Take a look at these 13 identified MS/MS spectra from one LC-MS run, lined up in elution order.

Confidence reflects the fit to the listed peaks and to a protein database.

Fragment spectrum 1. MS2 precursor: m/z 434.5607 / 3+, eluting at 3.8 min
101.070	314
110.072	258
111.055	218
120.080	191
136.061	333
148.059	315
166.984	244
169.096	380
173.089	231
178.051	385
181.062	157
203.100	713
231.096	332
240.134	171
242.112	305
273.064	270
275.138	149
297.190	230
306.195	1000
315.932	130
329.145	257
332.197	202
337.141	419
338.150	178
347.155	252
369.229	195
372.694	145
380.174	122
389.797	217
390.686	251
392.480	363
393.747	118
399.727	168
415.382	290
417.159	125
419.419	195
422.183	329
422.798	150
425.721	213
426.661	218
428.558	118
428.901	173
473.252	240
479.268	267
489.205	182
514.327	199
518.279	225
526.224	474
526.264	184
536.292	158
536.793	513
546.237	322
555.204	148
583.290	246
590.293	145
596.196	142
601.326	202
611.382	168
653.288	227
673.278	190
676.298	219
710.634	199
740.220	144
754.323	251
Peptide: TENSTSAPAAKPK
Estimated probability: 0.90
Could also be: none close
Annotation: y5 514.327, y6 +P 611.382, y6(2+) 306.195, y10(2+) 479.268, y11(2+) +N 536.292, b2 +TE 231.096, b7-H2O 673.278, a2 203.100, parent-H2O(3+) 428.558

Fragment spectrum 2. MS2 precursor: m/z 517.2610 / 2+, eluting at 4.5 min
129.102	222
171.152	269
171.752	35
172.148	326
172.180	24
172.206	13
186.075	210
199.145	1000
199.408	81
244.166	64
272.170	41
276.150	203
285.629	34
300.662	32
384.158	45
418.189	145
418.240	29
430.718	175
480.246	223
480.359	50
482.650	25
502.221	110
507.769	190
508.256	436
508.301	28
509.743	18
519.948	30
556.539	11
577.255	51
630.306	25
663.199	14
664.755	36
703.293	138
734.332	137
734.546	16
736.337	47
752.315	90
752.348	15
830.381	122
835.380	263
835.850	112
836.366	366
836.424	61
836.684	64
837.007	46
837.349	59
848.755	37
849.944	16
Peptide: VVTSENEAGK
Estimated probability: 0.90
Could also be: none close
Annotation: y7 734.332, y8 +T 835.380, y8(2+) 418.189, b2 +VV 199.145, b6 630.306, b8 +EA 830.381, y1-H2O 129.102, a2 171.152, parent-H2O(2+) 508.256

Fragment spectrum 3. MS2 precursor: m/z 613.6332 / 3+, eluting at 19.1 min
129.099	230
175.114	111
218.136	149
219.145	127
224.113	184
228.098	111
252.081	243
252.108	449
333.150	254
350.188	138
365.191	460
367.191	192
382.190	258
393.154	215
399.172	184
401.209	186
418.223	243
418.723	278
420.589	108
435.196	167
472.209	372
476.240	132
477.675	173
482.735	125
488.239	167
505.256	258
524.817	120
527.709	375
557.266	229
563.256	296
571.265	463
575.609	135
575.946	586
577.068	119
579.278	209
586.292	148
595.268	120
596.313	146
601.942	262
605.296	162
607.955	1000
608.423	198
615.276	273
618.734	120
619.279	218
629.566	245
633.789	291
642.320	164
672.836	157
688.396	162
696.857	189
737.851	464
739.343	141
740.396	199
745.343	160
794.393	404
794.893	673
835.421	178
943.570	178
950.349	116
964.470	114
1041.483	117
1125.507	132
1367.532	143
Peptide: NHIMHLEEHLLC[Carbamidomethyl]HR
Estimated probability: 0.90
Could also be: none close
Annotation: y1 +R 175.114, y3 +C[Carbamidomethyl]H 472.209, y6 +HLL 835.421, y6(2+) 418.223, y7 +E 964.470, y7(2+) 482.735, y11(2+) 737.851, y12(2+) +I 794.393, b2 +NH 252.108, b3 +I 365.191, b9(2+) 571.265, y3-NH3(2+) 228.098, b5-H2O 615.276, b10-NH3(2+) 619.279, a2 224.113, parent-NH3(3+) 607.955, int(HIM) 382.190, y12(2+)+i 794.893

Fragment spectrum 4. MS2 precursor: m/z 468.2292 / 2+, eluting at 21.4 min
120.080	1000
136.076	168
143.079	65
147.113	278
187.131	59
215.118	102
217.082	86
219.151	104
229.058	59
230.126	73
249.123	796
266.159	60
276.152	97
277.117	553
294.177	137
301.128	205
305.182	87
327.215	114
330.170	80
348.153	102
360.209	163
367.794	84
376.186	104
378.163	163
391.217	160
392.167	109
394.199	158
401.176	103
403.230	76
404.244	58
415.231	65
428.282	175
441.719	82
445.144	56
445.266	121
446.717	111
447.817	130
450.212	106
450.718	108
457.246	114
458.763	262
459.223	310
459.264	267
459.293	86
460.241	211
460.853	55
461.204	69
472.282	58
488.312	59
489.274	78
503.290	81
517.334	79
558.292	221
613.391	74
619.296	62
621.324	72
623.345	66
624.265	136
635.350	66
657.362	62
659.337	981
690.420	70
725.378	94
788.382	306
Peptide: FETTYFK
Estimated probability: 0.99
Could also be: none close
Annotation: y1 +K 147.113, y2 +F 294.177, y3 +Y 457.246, y4 +T 558.292, y5 +T 659.337, y5(2+) 330.170, y6 +E 788.382, b2 +FE 277.117, b3 +T 378.163, b4-H2O 461.204, b5-H2O 624.265, a2 249.123, parent-H2O(2+) 459.223, immonium F 120.080, immonium Y 136.076

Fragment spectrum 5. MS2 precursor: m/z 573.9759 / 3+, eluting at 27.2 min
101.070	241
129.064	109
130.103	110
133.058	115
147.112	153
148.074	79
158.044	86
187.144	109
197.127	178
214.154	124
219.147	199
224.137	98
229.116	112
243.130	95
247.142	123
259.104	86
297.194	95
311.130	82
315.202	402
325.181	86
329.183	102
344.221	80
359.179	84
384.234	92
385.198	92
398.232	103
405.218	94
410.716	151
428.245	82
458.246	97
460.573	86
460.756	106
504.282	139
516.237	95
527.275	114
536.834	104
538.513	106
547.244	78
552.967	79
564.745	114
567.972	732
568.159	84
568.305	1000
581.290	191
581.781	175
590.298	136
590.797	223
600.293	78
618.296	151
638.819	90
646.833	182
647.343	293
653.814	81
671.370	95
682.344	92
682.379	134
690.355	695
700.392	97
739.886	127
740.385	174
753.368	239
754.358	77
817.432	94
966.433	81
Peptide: QLVSLQWGHQEVPAK
Estimated probability: 0.99
Could also be: none close
Annotation: y1 +K 147.112, y3 +PA 315.202, y6 +QEV 671.370, y10(2+) 590.298, y11(2+) +L 646.833, y12(2+) +S 690.355, y12(3+) 460.573, y13(2+) +V 739.886, b4 428.245, y10-H2O(2+) 581.290, y10-NH3(2+) 581.781, b2-H2O 224.137, a1 101.070, a2 214.154, parent-H2O(3+) 567.972, parent-NH3(3+) 568.305, int(VP) 197.127, int(EV) 229.116, int(SLQ) 329.183, y13(2+)+i 740.385

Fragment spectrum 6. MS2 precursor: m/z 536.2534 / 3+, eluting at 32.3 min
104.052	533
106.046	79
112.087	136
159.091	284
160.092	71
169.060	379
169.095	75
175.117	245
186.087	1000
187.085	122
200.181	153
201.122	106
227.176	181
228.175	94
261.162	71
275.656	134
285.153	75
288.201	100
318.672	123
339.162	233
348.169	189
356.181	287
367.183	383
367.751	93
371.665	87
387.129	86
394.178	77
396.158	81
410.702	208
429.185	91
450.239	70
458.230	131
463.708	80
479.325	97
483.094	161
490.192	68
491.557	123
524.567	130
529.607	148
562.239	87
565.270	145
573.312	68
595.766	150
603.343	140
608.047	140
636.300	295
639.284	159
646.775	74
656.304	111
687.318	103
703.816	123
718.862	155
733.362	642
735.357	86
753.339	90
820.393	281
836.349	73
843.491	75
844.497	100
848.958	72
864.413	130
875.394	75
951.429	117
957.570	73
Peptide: GQLGNWMSPADFQR
Estimated probability: 0.99
Could also be: none close
Annotation: y1 +R 175.117, y3 +FQ 450.239, y4 +D 565.270, y5 +A 636.300, y6 +P 733.362, y6(2+) 367.183, y7 +S 820.393, y7(2+) 410.702, y8 +M 951.429, b2 +GQ 186.087, b6 656.304, b2-NH3 169.060, b4-NH3 339.162, b6-NH3 639.284, int(PA) 169.095, int(LGN) 285.153, immonium M 104.052, immonium R-NH3 112.087, immonium W 159.091

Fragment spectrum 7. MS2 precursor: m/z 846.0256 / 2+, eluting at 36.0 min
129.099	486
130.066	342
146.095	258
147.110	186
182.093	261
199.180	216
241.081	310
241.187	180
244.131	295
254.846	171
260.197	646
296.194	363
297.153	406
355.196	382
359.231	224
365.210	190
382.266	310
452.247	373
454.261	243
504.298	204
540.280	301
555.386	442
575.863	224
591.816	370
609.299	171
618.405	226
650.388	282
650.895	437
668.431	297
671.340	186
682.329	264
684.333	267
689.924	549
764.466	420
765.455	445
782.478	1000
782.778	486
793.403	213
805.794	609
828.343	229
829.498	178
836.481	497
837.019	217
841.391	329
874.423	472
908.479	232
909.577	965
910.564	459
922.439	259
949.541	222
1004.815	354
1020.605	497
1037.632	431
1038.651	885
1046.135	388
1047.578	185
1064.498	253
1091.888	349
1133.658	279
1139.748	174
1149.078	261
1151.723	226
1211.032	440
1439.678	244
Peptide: LSLGGLLQPEKPVVLK
Estimated probability: 0.90
Could also be: none close
Annotation: y2 +LK 260.197, y5 +PVV 555.386, y8 +PEK 909.577, y9 +Q 1037.632, y10(2+) +L 575.863, b8 782.478, y9-NH3 1020.605, b3-H2O 296.194, b8-H2O 764.466, b8-NH3 765.455, parent-H2O(2+) 837.019, int(PEK) 355.196, int(PEKP) 452.247, int(PEKPVV) 650.388

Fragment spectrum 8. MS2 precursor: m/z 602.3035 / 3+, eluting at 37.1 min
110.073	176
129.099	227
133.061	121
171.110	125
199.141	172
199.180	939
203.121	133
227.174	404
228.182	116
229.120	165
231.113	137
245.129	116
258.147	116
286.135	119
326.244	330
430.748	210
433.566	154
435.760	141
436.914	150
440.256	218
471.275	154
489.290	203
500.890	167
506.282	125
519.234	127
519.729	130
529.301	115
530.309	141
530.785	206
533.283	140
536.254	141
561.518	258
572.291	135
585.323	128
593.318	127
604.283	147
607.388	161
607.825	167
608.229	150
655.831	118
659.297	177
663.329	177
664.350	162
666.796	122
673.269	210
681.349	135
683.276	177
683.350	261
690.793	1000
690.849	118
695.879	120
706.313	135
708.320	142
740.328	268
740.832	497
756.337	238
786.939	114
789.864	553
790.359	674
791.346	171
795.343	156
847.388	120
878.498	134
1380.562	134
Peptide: LLVVPMDGSHWFTM[Oxidation]R
Estimated probability: 0.90
Could also be: none close
Annotation: y5 756.337, y8(2+) +GSH 519.234, y11 +PMD 1380.562, y11(2+) 690.793, y12(2+) +V 740.328, y13(2+) +V 789.864, b2 +LL 227.174, b3 +V 326.244, a2 199.180, immonium H 110.073, y13(2+)+i 790.359

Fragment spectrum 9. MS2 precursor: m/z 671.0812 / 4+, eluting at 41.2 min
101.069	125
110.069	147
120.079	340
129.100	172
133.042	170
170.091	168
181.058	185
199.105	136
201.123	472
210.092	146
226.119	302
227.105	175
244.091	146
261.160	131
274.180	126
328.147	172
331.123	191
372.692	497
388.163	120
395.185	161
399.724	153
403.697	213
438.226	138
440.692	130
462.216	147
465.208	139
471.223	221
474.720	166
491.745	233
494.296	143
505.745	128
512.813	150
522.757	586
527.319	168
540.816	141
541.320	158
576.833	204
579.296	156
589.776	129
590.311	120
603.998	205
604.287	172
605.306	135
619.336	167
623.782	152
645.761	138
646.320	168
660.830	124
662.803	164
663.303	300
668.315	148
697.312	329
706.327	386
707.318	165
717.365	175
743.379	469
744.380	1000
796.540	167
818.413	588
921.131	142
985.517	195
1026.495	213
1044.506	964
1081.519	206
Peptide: FPHLQNC[Carbamidomethyl]LAGGESLLPETLENWR
Estimated probability: 0.90
Could also be: none close
Annotation: y4 604.287, y5 +L 717.365, y6 +T 818.413, y8 +PE 1044.506, y8(2+) 522.757, y9(2+) +L 579.296, b8(2+) 505.745, b9 +A 1081.519, b12(2+) +GGE 662.803, b13(2+) +S 706.327, y8-H2O 1026.495, b7-NH3(2+) 440.692, b11-NH3(2+) 589.776, b13-H2O(2+) 697.312, int(GGE) 244.091, int(PET) 328.147, int(GGES) 331.123, int(NC[Carbamidomethyl]L) 388.163, immonium Q 101.069, immonium H 110.069, immonium F 120.079, immonium C(cam) 133.042

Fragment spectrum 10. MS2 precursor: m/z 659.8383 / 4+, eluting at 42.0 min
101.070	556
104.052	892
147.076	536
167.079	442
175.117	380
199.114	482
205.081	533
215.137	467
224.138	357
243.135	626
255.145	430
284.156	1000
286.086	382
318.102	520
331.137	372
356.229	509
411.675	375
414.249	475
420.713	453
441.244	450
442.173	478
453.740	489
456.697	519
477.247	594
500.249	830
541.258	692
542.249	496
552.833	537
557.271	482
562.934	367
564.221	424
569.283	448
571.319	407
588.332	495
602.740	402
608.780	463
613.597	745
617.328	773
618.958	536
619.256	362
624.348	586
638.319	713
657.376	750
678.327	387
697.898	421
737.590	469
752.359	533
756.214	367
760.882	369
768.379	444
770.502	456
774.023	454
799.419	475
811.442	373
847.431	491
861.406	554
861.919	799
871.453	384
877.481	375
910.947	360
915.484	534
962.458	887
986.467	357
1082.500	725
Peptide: ELGAFGLQVPSELGGVGLC[Carbamidomethyl]NTQYAR
Estimated probability: 0.90
Could also be: none close
Annotation: y1 +R 175.117, y5 638.319, y6 +N 752.359, y7(2+) +C[Carbamidomethyl] 456.697, y9 +GL 1082.500, y16(2+) 861.406, y17(2+) +V 910.947, b2 +EL 243.135, b9 915.484, b5-H2O 500.249, b6-H2O 557.271, a2 215.137, int(VPS) 284.156, int(GLC[Carbamidomethyl]) 331.137, int(PSELGG) 541.258, immonium Q 101.070

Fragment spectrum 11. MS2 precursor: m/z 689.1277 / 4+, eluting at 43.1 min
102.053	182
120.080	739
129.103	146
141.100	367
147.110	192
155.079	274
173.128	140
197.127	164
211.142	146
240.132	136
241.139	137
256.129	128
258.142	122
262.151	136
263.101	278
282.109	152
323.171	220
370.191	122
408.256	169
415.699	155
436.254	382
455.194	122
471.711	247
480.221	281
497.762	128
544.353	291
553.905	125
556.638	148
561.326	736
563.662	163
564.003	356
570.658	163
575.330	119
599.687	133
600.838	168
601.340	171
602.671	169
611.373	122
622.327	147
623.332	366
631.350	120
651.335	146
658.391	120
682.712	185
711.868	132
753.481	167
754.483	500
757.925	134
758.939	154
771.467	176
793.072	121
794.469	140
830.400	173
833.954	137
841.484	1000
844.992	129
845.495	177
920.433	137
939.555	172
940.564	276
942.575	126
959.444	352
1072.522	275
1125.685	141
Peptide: KEPVFNDELPASILC[Carbamidomethyl]GIVSVKPNVK
Estimated probability: 0.90
Could also be: none close
Annotation: y1 +K 147.110, y7 771.467, y11(2+) 600.838, y16(2+) 841.484, y16(3+) 561.326, b2 +KE 258.142, b5 +PVF 601.340, b7 +ND 830.400, b7(2+) 415.699, b8 +E 959.444, b8(2+) 480.221, b9 +L 1072.522, y1-H2O 129.103, b2-H2O 240.132, b4-H2O 436.254, b8-NH3(2+) 471.711, b13-H2O(2+) 711.868, int(PAS) 256.129, immonium E 102.053, immonium F 120.080

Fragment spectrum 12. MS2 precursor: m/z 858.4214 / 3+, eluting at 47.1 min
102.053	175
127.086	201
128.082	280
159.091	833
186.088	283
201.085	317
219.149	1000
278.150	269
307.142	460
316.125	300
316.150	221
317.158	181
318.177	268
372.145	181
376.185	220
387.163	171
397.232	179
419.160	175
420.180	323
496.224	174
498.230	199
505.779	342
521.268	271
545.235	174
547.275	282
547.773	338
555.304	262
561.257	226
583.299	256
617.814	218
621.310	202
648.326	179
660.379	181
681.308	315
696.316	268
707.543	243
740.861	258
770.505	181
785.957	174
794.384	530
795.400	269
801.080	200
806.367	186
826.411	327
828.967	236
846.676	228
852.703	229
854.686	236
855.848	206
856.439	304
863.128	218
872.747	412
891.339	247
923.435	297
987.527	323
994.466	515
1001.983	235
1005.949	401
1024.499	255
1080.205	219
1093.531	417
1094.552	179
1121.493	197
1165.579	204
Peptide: FVELGLSNYAAWEVAEIC[Carbamidomethyl]TLC[Carbamidomethyl]K
Estimated probability: 0.90
Could also be: none close
Annotation: y2 +C[Carbamidomethyl]K 307.142, y4 +TL 521.268, y5 +C[Carbamidomethyl] 681.308, y6 +I 794.384, y7 +E 923.435, y8 +A 994.466, y9 +V 1093.531, y9(2+) 547.275, b3 +FVE 376.185, b10 1094.552, b11 +A 1165.579, y11-NH3(2+) 696.316, y17-NH3(2+) 1005.949, a2 219.149, int(AWE) 387.163, immonium E 102.053, immonium W 159.091, y9(2+)+i 547.773

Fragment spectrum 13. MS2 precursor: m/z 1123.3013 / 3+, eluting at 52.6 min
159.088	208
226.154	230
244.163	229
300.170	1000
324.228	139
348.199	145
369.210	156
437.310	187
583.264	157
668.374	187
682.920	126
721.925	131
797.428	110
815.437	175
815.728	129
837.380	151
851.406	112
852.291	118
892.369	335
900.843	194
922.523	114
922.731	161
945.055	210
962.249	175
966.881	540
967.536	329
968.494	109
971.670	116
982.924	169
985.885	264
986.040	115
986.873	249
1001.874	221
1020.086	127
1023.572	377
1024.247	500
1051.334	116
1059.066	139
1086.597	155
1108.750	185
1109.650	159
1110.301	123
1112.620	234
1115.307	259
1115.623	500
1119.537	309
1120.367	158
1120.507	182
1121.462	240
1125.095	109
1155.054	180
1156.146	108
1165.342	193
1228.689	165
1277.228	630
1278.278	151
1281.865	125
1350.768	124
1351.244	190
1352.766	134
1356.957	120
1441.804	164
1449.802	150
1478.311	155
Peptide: LWLGPTFPLLILC[Carbamidomethyl]HPDIIRPITSASAAVAPK
Estimated probability: 0.90
Could also be: none close
Annotation: y2 +PK 244.163, y12 1112.620, y18(2+) 922.523, y20(2+) +LC[Carbamidomethyl] 1059.066, y21(2+) +I 1115.623, y23(2+) +LL 1228.689, y24(2+) +P 1277.228, y25(2+) +F 1350.768, y27(2+) +PT 1449.802, y28(2+) +G 1478.311, y29(3+) +L 1023.572, b2 +LW 300.170, b6 668.374, b7 +F 815.437, y2-H2O 226.154, b7-H2O 797.428, int(LGPT) 369.210, int(PLLI) 437.310, immonium W 159.088

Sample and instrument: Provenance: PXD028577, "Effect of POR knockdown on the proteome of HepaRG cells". The specimen is from Homo sapiens. The sample: strain: HepaRG; material: differentiated HepaRG cells; genotype: vector control. Enzymatic digestion was performed using trypsin. Acquired on 6550 iFunnel Q-TOF LC/MS.